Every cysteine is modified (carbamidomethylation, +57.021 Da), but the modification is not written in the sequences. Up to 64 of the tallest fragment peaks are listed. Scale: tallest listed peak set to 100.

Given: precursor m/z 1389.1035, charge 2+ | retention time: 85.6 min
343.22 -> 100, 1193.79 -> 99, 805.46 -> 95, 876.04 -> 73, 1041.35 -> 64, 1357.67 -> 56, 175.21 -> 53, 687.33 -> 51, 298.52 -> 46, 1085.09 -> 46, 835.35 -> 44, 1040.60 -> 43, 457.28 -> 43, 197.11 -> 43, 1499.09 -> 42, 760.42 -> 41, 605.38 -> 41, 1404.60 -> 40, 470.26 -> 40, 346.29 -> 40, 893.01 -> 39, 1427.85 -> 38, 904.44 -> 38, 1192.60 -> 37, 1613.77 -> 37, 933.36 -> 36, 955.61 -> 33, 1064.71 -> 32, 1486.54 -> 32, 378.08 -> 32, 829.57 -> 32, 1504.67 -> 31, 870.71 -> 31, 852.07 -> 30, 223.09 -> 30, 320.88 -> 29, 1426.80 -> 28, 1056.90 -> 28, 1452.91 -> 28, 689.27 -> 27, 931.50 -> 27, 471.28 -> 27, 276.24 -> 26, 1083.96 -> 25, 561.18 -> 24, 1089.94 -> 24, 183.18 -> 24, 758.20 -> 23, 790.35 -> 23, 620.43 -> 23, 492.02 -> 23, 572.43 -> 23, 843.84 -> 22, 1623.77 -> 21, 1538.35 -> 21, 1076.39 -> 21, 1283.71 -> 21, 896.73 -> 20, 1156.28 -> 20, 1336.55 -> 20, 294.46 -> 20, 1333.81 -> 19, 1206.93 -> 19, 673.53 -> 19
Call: ELSYNNLNDTDAAYECVAEFDPAR (90%)
PTMs: only the fixed ones
Elemental formula: C118H173N31O45S
Error: +0.1 ppm
Bond coverage: 9 of 23
Neutral mass: 2776.192 Da
Matched peaks: y1 at 175.21, y3 at 343.22, y5 at 605.38, y7 at 805.46, y8 at 904.44, y9 at 1064.71, y10 at 1193.79, y12 at 1427.85, y14 at 1613.77, b8-NH3 at 931.50

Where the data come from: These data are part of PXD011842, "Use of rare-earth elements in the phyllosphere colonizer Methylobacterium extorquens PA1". This sample is of Methylorubrum extorquens PA1 origin. Recorded for this sample: strain: PA1; material: bacterial cells. The enzyme used for digestion was trypsin. MS instrument: Orbitrap Fusion | fragmentation: HCD. MS2 resolution: low (0.5 m/z tolerance).